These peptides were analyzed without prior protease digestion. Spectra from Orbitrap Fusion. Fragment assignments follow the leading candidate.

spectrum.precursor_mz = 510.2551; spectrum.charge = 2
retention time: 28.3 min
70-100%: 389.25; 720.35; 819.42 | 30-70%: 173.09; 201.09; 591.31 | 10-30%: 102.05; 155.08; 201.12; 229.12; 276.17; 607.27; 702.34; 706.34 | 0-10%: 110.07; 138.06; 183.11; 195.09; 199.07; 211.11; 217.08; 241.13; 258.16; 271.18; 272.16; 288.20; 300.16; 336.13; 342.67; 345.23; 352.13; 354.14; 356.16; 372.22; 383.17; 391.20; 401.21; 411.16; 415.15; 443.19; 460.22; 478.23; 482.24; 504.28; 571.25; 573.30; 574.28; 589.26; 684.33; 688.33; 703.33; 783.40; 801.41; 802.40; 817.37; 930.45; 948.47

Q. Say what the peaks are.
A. 288.20 [y2 +RI]; 389.25 [y3 +T]; 504.28 [y4 +D]; 591.31 [y5 +S]; 720.35 [y6 +E]; 819.42 [y7 +V]; 948.47 [y8 +E]; 201.09 [b2 +AE]; 300.16 [b3 +V]; 271.18 [y2-NH3]; 372.22 [y3-NH3]; 573.30 [y5-H2O]; 574.28 [y5-NH3]; 702.34 [y6-H2O]; 703.33 [y6-NH3]; 801.41 [y7-H2O]; 802.40 [y7-NH3]; 401.21 [y7-H2O^2]; 930.45 [y8-H2O]; 173.09 [a2]; 272.16 [a3]; 199.07 [int. ES-H2O]; 201.12 [int. EV-CO]; 211.11 [int. EV-H2O]; 217.08 [int. ES]; 229.12 [int. EV]; 258.16 [int. TR]; 460.22 [int. SDTR]; 102.05 [imm E]

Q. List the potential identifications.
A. AEVESDTRI [99%]

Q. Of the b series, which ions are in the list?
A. b2 and b3.

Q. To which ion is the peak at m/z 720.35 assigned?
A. Assignment for m/z 720.35: y6, i.e. the last 6 residues (ESDTRI), charge 1+.

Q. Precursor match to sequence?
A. The calculated m/z comes out at 510.2538, for an error of +2.5 ppm.

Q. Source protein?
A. Receptor-type tyrosine-protein phosphatase F (PTPRF, P10586), residues 520 to 528.